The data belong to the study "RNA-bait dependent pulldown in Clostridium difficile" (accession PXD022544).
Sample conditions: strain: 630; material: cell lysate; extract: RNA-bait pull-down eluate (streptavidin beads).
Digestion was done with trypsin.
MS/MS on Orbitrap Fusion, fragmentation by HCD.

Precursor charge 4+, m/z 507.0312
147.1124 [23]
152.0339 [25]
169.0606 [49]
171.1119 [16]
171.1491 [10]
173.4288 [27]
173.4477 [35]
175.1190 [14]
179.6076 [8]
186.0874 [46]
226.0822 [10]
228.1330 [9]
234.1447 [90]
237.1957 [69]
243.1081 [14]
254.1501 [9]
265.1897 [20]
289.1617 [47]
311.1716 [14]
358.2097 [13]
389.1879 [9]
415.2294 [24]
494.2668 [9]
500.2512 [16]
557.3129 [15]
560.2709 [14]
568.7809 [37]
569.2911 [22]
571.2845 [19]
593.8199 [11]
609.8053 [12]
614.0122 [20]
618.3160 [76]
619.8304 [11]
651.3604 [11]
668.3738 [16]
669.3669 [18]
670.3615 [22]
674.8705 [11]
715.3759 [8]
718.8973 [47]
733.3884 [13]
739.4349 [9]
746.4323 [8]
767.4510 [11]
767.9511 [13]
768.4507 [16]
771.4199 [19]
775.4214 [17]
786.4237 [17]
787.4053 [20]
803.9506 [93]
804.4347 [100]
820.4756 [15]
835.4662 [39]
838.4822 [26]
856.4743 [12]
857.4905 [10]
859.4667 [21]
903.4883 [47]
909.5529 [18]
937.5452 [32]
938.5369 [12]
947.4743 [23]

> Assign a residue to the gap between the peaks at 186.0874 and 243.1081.
Taking the difference yields 57.0207, in agreement with glycine (G), residue mass 57.0215.

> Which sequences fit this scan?
GQGIVVREPSVVAIRDDSK, 99%

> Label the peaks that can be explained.
y1 (147.11); b2-NH3 (169.06); b2 (186.09); b3-NH3 (226.08); y2 (234.14); b3 (243.11); y15^3 (557.31); y11^2 (593.82); y17^3 (614.01); y6-H2O (715.38); y6 (733.39); y7-NH3 (787.41); y15^2 (835.47); y8 (903.49)

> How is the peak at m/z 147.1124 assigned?
Identity of m/z 147.1124: y1 - the last residue (K), charge 1+.

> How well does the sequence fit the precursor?
Error in ppm: -2.8 (calculated m/z 507.0326).

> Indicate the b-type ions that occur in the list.
b2 and b3.